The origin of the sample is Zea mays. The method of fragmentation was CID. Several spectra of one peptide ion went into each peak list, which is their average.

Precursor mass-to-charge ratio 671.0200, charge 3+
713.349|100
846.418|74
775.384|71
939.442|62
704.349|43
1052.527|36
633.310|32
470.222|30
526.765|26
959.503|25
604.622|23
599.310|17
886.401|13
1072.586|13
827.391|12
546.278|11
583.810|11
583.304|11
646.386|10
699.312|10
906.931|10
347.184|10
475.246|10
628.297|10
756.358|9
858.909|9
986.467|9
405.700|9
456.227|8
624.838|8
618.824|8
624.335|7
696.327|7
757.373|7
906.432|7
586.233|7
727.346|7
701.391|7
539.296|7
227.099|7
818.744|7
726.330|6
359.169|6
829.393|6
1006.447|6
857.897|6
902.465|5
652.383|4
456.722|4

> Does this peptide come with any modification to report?
No modifications to list.

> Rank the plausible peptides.
DRVEVNPELLAAASAQAEK
Assignment confidence: 0.99
Alternatives: n/a

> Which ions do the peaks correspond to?
713.349 b6+, 846.418 y9+, 775.384 y8+, 939.442 b8+, 704.349 y7+, 1052.527 b9+, 633.310 y6+, 470.222 b8++, 526.765 b9++, 959.503 y10+, 599.310 b5+, 1072.586 y11+, 546.278 y5+, 583.810 b10++ isotope, 583.304 b10++, 347.184 y3+, 475.246 y4+, 405.700 b7++, 618.824 b11++, 696.327 b6-NH3+, 757.373 y8-H2O+, 227.099 int(PE), 829.393 y9-NH3+

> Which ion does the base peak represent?
The peak at m/z 713.349 comes from b6+, that is, the first 6 residues (DRVEVN), charge 1+.